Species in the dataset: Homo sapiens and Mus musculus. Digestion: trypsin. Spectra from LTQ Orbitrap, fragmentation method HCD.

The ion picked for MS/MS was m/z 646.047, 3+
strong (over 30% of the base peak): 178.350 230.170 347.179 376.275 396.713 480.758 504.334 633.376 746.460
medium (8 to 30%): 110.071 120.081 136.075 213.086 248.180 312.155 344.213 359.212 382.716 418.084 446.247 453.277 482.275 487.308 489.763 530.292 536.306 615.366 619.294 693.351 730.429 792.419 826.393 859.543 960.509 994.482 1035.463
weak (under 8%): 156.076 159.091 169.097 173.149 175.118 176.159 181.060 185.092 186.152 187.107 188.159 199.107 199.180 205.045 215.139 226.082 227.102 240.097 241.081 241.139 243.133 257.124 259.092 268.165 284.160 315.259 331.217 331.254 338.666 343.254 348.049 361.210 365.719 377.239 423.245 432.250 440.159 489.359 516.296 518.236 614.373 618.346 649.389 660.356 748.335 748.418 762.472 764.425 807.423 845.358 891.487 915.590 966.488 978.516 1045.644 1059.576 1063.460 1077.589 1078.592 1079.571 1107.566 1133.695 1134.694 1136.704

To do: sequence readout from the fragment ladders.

Precursor neutral mass is 1935.119 Da (m/z 646.047, charge state 3+).

From the C-terminus, the y series, with water plus one proton (19.018) as its origin:
y1 376.275: +357.257 = K(+229.16)
y2 504.334: +128.059 = Q
y3 633.376: +129.042 = E
y4 746.460: +113.084 = L/I
y5 859.543: +113.083 = L/I
y7 1045.644: +186.101 = a gap (could be S + V, in either order)
Intact peptide (MH+) less the final y ion: 890.48 = an open gap

From a start of one proton (1.007), the b ions read from the N-terminal end:
b1 344.213: +343.206 = N with the terminal +229.16
b ion 693.351: +349.138 = a gap (could be W + Y, in either order)
b ion 792.419: +99.068 = V
b ion 891.487: +99.068 = V
b ion 978.516: +87.029 = S
b ion 1077.589: +99.073 = V

These steps get as far as [TMT6plex]-N<gap 349.138>VVSVLLEQK[TMT6plex], leaving the gaps open. L = Leu or Ile.

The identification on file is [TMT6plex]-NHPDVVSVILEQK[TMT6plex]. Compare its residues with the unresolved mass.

Gap 349.138 -> HPD (349.139)
Peptide mass: 1935.120 Da (calculated).

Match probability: 0.99
Labelled peaks: 376.275 [y(1)+]; 504.334 [y(2)+]; 633.376 [y(3)+]; 746.460 [y(4)+]; 859.543 [y(5)+]; 1045.644 [y(7)+]; 344.213 [b(1)+]; 241.139 [b(2)++]; 693.351 [b(4)+]; 347.179 [b(4)++]; 792.419 [b(5)+]; 396.713 [b(5)++]; 891.487 [b(6)+]; 446.247 [b(6)++]; 978.516 [b(7)+]; 489.763 [b(7)++]; 1077.589 [b(8)+]; 487.308 [y(2)-NH3+]; 615.366 [y(3)-H2O+]; 338.666 [b(4)-NH3++]; 960.509 [b(7)-H2O+]; 480.758 [b(7)-H2O++]; 1059.576 [b(8)-H2O+]; 530.292 [b(8)-H2O++]; 453.277 [a(2)+]; 764.425 [a(5)+]; 169.097 [internal-VS-H2O]; 185.092 [internal-PD-CO]; 187.107 [internal-VS]; 213.086 [internal-PD]; 215.139 [internal-LE-CO]; 243.133 [internal-LE]; 312.155 [internal-PDV]; 110.071 [immonium H]; 230.170 [whole tag]; 1078.592 [b(8)+ iso1]